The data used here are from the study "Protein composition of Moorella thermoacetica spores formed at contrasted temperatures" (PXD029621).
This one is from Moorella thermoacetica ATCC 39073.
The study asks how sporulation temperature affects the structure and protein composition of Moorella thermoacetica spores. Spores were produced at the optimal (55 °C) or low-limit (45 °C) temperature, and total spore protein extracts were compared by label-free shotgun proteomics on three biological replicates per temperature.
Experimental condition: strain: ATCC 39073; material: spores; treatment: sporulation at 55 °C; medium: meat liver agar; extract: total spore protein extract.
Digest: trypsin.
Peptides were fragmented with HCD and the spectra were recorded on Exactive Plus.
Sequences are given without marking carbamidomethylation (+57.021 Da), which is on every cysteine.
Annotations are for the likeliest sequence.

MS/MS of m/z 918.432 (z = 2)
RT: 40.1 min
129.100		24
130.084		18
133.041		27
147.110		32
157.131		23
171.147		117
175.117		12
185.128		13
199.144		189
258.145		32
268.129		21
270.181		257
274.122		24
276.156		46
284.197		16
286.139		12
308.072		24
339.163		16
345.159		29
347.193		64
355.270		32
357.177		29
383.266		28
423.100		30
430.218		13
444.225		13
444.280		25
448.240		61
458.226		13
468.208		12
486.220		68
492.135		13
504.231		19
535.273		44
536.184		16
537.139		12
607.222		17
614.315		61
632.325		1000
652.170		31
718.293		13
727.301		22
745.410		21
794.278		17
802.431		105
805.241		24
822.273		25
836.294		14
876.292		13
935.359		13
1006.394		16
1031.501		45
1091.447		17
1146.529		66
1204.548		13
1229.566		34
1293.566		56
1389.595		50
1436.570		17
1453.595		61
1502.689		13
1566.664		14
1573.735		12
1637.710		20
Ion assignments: 632.33: y6+, 270.18: b3+, 199.14: b2+, 171.15: a2+, 802.43: y8+, 486.22: internal-PSTAE, 1146.53: y11+, 347.19: y3+, 1453.60: y13+, 448.24: y4+, 614.32: y6-H2O+, 1293.57: y12+, 1389.60: y13-CH4SO+, 276.16: y2+, 1031.50: y10+, 535.27: y5+, 1229.57: y12-CH4SO+, 258.15: y2-H2O+, 147.11: y1+, 355.27: a4+, 423.10: internal-CM[+15.9949]D, 357.18: internal-PSTA, 345.16: internal-ALC, 383.27: b4+, 274.12: internal-LC, 308.07: internal-CM[+15.9949], 727.30: y13++, 745.41: y7+, 1637.71: y15+, 130.08: y1-NH3+, 1091.45: b10+, 1436.57: y13-NH3+, 536.18: internal-LCM[+15.9949]D, 284.20: internal-VAL, 185.13: internal-AL, 444.23: internal-VALC, 1502.69: y14-CH4SO+, 718.29: y13-H2O++, 286.14: internal-DGI
Best match: VVALCM[+15.9949]DNDGIPSTAEK, very high, 99%
Explained intensity: 86% | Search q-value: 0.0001